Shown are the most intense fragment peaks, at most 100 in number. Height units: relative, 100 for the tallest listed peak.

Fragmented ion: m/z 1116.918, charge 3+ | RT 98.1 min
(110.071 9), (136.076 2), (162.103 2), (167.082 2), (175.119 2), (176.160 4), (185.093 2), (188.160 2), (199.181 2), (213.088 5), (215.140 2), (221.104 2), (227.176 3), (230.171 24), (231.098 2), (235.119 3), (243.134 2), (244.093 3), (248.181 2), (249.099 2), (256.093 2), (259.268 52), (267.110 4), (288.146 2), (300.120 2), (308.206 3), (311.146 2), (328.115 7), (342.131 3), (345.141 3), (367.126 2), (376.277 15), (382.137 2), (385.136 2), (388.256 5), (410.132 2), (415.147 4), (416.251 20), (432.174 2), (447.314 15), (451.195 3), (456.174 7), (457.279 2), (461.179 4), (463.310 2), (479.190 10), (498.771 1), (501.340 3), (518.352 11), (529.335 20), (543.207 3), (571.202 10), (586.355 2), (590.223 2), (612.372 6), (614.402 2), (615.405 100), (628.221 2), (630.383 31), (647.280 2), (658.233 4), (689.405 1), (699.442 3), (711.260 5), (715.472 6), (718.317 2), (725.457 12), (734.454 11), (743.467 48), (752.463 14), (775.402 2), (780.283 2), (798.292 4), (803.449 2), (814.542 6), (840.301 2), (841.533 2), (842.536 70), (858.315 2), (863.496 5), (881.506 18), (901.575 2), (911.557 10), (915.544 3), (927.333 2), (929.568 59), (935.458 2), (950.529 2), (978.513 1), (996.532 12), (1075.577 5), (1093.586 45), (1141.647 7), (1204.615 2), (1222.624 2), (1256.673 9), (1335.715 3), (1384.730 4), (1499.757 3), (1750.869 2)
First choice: (tmt)-WITLVSPDDQDGTELLLEPN(deam)EHPAAK(tmt) via the M+1 peak
Confidence in the match: 90%
Next best: none
Modifications: a TMT 6/10/11-plex tag on the N-terminus, deamidation on N20 and a TMT 6/10/11-plex tag on K26
Chemical formula: C144[13C]8H237N33[15N]2O49
Calculated monoisotopic mass: 3346.7338 Da
Source protein: Uncharacterized protein YurT (yurT, O32161)
Location: 39-64
Protein's organism: Bacillus subtilis
Neutral mass: 3347.732 Da (M+1 peak)
Fragment assignments:
- y1, 376.28
- y2, 447.31
- y3, 518.35
- y4, 615.41
- y4(2+), 308.21
- y5, 752.46
- y6, 881.51
- y7, 996.53
- y7(2+), 498.77
- y8, 1093.59
- y9, 1222.62
- y10, 1335.72
- b1, 416.25
- b2, 529.34
- b3, 630.38
- b4, 743.47
- b5, 842.54
- b6, 929.57
- b8, 1141.65
- b9, 1256.67
- b10, 1384.73
- b11, 1499.76
- y6-H2O, 863.50
- y8-H2O, 1075.58
- y9-H2O, 1204.62
- b3-H2O, 612.37
- b4-H2O, 725.46
- b6-H2O, 911.56
- a1, 388.26
- a2, 501.34
- a4, 715.47
- a5, 814.54
- a6, 901.58
- SP-H2O internal, 167.08
- SP internal, 185.09
- LL-CO internal, 199.18
- PD internal, 213.09
- IT internal, 215.14
- LL internal, 227.18
- TE internal, 231.10
- HP internal, 235.12
- EL internal, 243.13
- DQ internal, 244.09
- EH-H2O internal, 249.10
- EH internal, 267.11
- SPD internal, 300.12
- PDD internal, 328.12
- EPN(deam) internal, 342.13
- N(deam)EH internal, 382.14
- SPDD internal, 415.15
- PDDQ internal, 456.17
- PN(deam)EH internal, 479.19
- PDDQD internal, 571.20
- PDDQDG internal, 628.22
- PN(deam)EHPA internal, 647.28
- H immonium, 110.07
- intact tag, 230.17

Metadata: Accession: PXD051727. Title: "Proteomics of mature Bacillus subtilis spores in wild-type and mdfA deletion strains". The sample originates from Bacillus subtilis PY79. The sample: strain: PY79; material: mature spores; extract: high pH reversed-phase peptide fraction; fraction: 3. The peptides come from proteins digested with trypsin. Which instrument? Orbitrap Fusion.